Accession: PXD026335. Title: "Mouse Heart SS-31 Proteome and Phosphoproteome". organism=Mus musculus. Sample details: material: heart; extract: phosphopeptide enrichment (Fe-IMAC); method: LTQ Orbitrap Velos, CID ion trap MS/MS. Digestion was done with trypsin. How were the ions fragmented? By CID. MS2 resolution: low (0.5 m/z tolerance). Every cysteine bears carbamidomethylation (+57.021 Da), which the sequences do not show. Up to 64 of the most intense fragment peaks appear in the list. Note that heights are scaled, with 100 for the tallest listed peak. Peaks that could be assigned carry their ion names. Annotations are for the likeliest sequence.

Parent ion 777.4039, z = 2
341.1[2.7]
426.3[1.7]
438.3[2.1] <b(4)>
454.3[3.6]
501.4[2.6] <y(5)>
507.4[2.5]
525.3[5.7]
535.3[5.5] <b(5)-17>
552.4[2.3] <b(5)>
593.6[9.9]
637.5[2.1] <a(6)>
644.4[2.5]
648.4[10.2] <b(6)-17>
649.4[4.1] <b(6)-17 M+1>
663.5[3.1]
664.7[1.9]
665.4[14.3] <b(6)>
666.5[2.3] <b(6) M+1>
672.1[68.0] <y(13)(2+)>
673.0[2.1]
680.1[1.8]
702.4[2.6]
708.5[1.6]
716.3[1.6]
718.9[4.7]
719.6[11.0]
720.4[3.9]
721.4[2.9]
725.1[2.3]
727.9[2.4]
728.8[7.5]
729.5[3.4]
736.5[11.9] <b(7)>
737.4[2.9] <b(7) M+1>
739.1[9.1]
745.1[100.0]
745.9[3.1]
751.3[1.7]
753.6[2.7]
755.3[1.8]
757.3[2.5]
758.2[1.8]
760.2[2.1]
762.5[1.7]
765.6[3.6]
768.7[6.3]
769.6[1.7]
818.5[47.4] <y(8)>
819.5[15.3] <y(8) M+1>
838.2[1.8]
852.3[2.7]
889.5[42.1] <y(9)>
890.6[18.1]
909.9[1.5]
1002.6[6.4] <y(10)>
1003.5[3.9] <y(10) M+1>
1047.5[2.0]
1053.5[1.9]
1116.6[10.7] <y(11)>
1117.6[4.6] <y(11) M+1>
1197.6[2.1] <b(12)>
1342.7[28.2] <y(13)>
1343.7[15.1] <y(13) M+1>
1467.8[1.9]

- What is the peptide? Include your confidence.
  PNPENIAPGYSGPLK
Posterior probability: 99%

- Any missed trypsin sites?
  No site was missed.

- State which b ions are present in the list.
  b4, b5, b6, b7 and b12.

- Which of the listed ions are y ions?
  y5, y8, y9, y10, y11 and y13.